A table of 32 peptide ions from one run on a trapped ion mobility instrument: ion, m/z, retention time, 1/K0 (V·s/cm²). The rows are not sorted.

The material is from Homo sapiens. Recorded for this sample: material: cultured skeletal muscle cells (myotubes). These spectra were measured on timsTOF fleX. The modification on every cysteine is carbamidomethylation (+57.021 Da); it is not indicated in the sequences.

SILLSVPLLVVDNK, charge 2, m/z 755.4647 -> 1/K0 0.943, RT 54.3 min
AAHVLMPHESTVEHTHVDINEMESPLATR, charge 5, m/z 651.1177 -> 1/K0 0.863, RT 26.6 min
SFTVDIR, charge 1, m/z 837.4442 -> 1/K0 1.211, RT 22.4 min
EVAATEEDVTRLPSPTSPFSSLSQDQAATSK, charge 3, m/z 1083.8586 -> 1/K0 0.995, RT 35.5 min
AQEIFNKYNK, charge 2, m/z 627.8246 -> 1/K0 0.863, RT 11.2 min
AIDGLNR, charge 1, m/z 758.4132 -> 1/K0 1.148, RT 10.7 min
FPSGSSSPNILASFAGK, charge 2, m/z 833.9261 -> 1/K0 0.962, RT 38.5 min
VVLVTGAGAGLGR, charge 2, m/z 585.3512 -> 1/K0 0.897, RT 24.6 min
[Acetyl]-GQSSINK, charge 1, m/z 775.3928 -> 1/K0 1.146, RT 8.3 min
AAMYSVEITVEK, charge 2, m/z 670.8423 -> 1/K0 0.882, RT 27.4 min
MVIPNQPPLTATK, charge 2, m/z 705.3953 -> 1/K0 0.898, RT 27.3 min
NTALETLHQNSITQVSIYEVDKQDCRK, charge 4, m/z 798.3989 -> 1/K0 0.902, RT 27.6 min
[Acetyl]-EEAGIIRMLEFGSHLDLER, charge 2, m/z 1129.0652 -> 1/K0 1.117, RT 60.7 min
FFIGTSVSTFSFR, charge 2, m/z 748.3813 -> 1/K0 0.921, RT 45.4 min
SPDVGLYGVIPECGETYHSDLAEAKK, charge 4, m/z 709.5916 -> 1/K0 0.859, RT 30.6 min
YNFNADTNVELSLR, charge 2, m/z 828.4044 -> 1/K0 0.973, RT 32.9 min
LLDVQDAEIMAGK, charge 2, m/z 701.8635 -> 1/K0 0.913, RT 34.9 min
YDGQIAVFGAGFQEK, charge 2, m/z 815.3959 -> 1/K0 0.964, RT 34.0 min
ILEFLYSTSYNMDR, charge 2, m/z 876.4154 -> 1/K0 0.982, RT 43.3 min
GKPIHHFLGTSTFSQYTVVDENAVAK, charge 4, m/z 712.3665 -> 1/K0 0.893, RT 26.5 min
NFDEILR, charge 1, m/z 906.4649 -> 1/K0 1.266, RT 25.1 min
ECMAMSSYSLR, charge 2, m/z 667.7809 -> 1/K0 0.880, RT 22.2 min
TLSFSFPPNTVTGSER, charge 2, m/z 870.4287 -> 1/K0 0.969, RT 36.9 min
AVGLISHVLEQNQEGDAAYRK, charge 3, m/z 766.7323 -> 1/K0 0.884, RT 24.8 min
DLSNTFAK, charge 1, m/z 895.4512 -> 1/K0 1.260, RT 17.0 min
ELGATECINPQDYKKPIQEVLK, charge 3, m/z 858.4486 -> 1/K0 0.942, RT 30.7 min
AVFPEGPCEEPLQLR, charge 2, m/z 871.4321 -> 1/K0 0.970, RT 34.4 min
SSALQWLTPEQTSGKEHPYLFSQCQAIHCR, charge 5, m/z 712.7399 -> 1/K0 0.865, RT 32.6 min
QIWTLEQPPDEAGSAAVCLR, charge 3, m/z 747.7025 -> 1/K0 0.922, RT 38.0 min
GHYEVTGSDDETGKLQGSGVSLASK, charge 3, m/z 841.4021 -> 1/K0 0.885, RT 18.9 min
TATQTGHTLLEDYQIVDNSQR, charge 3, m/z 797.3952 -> 1/K0 0.935, RT 28.0 min
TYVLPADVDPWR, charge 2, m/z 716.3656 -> 1/K0 0.896, RT 38.7 min